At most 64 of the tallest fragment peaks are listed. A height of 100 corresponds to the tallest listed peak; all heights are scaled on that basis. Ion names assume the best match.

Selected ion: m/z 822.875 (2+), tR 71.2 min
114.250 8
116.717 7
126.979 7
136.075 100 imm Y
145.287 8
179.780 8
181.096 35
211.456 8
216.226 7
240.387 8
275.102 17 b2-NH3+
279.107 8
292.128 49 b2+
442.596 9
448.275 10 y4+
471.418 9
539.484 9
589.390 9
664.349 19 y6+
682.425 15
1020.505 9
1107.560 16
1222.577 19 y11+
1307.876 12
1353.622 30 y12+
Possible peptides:
#1 YQMDSDQLSETLSK, 90%
Backbone bonds with an ion: 4 of 13 | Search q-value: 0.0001 | Species: Sparus aurata

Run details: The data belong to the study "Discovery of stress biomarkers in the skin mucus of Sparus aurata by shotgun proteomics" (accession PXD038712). The sample comes from Sparus aurata. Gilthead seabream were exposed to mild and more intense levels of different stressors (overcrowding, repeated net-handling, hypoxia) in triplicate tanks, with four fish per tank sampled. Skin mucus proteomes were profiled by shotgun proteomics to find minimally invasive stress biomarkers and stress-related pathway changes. Sample conditions: material: skin mucus; treatment: hypoxia. The proteins were cleaved with trypsin. The instrument was Q Exactive.